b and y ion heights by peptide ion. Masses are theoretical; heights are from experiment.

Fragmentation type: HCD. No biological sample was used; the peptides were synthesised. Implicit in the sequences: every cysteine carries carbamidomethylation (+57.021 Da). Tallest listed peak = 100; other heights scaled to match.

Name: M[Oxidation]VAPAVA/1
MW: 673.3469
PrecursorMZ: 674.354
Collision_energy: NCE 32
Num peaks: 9
189.123 16 y2
247.111 61 b2
260.160 4 y3
318.148 100 b3
357.213 88 y4
415.201 7 b4
428.250 16 y5
486.238 14 b5
585.307 9 b6

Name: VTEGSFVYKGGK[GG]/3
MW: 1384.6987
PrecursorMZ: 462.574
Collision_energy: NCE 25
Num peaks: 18
201.123 19 b2
261.156 30 y1
333.682 16 y5^2+
383.216 6 y6^2+
387.187 1 b4
456.751 4 y7^2+
500.267 3 y8^2+
503.294 37 y4
528.777 9 y9^2+
593.299 18 y10^2+
621.288 18 b6
643.822 26 y11^2+
666.357 100 y5
720.356 3 b7
765.425 24 y6
912.494 10 y7
999.526 4 y8
1056.547 15 y9

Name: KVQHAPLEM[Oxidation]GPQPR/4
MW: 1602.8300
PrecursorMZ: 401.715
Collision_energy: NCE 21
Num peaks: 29
136.589 5 y2^2+
175.119 7 y1
247.148 13 b4^2+
249.145 46 y4^2+
272.172 93 y2
277.656 12 y5^2+
282.666 21 b5^2+
301.840 4 b8^3+
331.193 5 b6^2+
350.852 53 b9^3+
356.229 1 b3
369.859 8 b10^3+
387.735 35 b7^2+
400.230 27 y3
402.210 17 b11^3+
444.896 3 b12^3+
452.256 97 b8^2+
493.288 16 b4
497.283 56 y4
520.763 22 y9^2+
525.774 23 b9^2+
554.284 100 b10^2+
564.325 11 b5
602.811 5 b11^2+
666.840 2 b12^2+
701.340 2 y6
774.462 2 b7
830.383 2 y7
903.505 1 b8

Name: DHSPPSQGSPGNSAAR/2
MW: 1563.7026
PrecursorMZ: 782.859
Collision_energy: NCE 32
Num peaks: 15
175.119 1 y1
253.093 27 b2
340.125 19 b3
564.773 6 y12^2+
613.300 100 y13^2+
656.816 5 y14^2+
672.342 7 y7
725.345 2 y15^2+
759.374 2 y8
816.396 8 y9
944.454 3 y10
1031.486 4 y11
1128.539 14 y12
1225.592 35 y13
1312.624 12 y14

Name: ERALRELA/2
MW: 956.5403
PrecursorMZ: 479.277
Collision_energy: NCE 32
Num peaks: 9
286.151 10 b2
313.690 20 b5^2+
378.212 40 b6^2+
414.756 100 y7^2+
434.754 30 b7^2+
470.272 90 b4
488.283 10 y4
601.367 20 y5
672.404 60 y6

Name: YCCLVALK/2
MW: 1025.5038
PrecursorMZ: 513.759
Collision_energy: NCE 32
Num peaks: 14
147.113 28 y1
260.197 17 y2
324.101 27 b2
331.234 39 y3
352.212 2 y6^2+
430.302 26 y4
432.228 23 y7^2+
484.132 11 b3
543.386 22 y5
597.216 5 b4
696.284 3 b5
703.417 100 y6
767.321 2 b6
863.448 67 y7

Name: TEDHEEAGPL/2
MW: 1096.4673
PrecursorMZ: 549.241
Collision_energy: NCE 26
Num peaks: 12
229.155 64 y2
231.098 3 b2
286.176 16 y3
357.213 2 y4
435.167 5 b8^2+
483.183 3 b4
483.694 20 b9^2+
612.226 6 b5
741.269 14 b6
812.306 22 b7
867.384 5 y8
869.327 100 b8

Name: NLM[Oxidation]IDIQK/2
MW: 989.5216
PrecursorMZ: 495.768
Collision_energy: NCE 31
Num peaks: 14
147.113 27 y1
228.134 33 b2
275.171 27 y2
375.170 26 b3
382.205 5 y6^2+
388.255 29 y3
438.747 16 y7^2+
488.254 3 b4
503.282 41 y4
603.281 6 b5
616.366 82 y5
716.365 2 b6
763.402 100 y6
876.486 4 y7

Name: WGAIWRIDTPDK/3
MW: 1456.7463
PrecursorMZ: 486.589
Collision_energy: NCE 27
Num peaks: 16
147.113 16 y1
244.108 4 b2
262.140 3 y2
315.145 3 b3
359.193 13 y3
422.730 7 y7^2+
460.240 18 y4
515.769 11 y8^2+
572.311 11 y9^2+
575.267 3 y5
607.830 17 y10^2+
636.341 100 y11^2+
656.328 11 b11^2+
688.351 4 y6
844.452 2 y7
1030.532 4 y8